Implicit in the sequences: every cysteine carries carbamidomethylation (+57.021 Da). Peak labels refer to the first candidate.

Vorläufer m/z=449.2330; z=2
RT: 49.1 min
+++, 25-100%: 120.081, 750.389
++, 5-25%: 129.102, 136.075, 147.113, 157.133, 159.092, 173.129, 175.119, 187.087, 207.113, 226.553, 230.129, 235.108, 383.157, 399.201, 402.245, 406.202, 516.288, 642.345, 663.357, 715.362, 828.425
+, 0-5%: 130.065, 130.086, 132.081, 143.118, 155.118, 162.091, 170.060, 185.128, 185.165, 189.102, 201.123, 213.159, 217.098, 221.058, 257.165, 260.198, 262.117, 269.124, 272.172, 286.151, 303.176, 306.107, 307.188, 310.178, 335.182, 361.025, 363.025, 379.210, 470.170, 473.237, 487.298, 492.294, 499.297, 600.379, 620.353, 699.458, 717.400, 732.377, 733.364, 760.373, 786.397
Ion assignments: 120.081 [Imm-F], 175.119 [y1+], 207.113 [a2+], 217.098 [b2-H2O+], 235.108 [b2+], 262.117 [FN internal], 286.151 [y2-NH3+], 303.176 [y2+], 402.245 [y3+], 516.288 [y4+], 663.357 [y5+], 732.377 [y6-H2O+], 733.364 [y6-NH3+], 750.389 [y6+]
Candidate: FSFNVQR
Est. probability: 99%
Modified residues: none
Calculated monoisotopic mass: 896.4505 Da
Matched intensity: 51%
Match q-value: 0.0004
Source protein: Metalloendopeptidase-like membrane protein (Ferpe_0361, H9UAF8)
Position in protein: 330-336
Precursor neutral mass: 896.451 Da
Residues whose order the peaks leave open: none

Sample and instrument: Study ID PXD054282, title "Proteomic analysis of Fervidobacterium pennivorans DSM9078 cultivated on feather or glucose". Organism: Fervidobacterium pennivorans DSM 9078. Experimental condition: strain: DSM 9078; genome: CP003260. Peptides were produced with trypsin as the protease. Spectrometer: Orbitrap Exploris 480.